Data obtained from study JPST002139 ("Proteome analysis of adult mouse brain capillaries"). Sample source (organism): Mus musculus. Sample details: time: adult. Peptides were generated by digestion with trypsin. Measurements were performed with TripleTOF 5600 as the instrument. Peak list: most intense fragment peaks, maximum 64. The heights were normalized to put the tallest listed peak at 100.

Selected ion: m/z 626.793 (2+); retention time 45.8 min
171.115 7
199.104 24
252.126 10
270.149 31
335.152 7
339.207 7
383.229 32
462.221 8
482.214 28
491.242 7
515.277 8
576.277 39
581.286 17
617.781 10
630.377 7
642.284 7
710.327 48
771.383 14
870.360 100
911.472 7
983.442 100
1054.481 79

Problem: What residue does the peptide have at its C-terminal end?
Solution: R (arginine).

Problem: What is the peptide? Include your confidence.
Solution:
- TPALC[+57.0215]EVFC[+57.0215]R	secure

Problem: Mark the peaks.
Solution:
171.12  a2
270.15  b3
335.15  y2
383.23  b4
482.21  y3
576.28  y9^2
581.29  y4
617.78  prec-18^2
710.33  y5
771.38  b7
870.36  y6
983.44  y7
1054.48  y8

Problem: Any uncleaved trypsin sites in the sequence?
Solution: Count: 0.

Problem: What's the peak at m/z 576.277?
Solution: The annotation at m/z 576.277 is y9^2, which stands for the last 9 residues (PALCEVFCR), charge 2+.

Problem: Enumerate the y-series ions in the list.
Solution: y2, y3, y4, y5, y6, y7, y8 and y9.

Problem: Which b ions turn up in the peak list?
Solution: b3, b4 and b7.